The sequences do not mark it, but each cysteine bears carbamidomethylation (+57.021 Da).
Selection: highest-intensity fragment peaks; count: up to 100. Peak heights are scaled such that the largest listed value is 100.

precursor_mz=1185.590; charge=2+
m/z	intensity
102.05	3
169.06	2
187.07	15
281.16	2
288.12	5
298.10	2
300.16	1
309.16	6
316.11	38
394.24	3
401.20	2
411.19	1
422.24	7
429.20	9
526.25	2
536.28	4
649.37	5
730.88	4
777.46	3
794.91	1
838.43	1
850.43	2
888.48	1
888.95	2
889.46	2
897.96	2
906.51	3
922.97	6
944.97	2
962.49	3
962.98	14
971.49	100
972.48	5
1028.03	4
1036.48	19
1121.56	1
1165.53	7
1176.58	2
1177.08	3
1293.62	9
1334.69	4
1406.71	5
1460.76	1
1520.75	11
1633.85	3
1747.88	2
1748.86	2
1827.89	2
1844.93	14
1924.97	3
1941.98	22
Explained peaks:
y_8	1036.48
y_9 +E	1165.53
y_10 +K	1293.62
y_11 +I	1406.71
y_12 +N	1520.75
y_13 +I	1633.85
y_14 +N	1747.88
y_15 +P	1844.93
y_15^2+	922.97
y_16 +P	1941.98
y_16^2+	971.49
y_17^2+ +L	1028.03
b_2 +[+42.0106]-SG	187.07
b_3 +E	316.11
b_4 +L	429.20
b_5 +P	526.25
b_8 +PNI	850.43
b_12	1334.69
b_16^2+	944.97
y_15-NH3	1827.89
y_16-NH3	1924.97
y_16-H2O^2+	962.49
y_16-NH3^2+	962.98
b_2-H2O	169.06
b_3-H2O	298.10
b_4-H2O	411.19
a_1	102.05
a_3	288.12
a_4	401.20
p-H2O^2+	1176.58
p-NH3^2+	1177.08
int GEL	300.16
int PPN	309.16
int LPPN	422.24
int PPNIN	536.28
int PPNINI	649.37
Call: [+42.0106]-SGELPPNINIKEPRWDQSTF
Confidence: 99%
Monoisotopic mass: 2369.1652 Da
Bond coverage: 12 of 19
Organism: Homo sapiens
Observed mass: 2369.165 Da
Stretches of unproven order: S1-G2, P13-D16, Q17-F20

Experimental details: The sample analysed here came from Homo sapiens. Fragment ions were generated by HCD.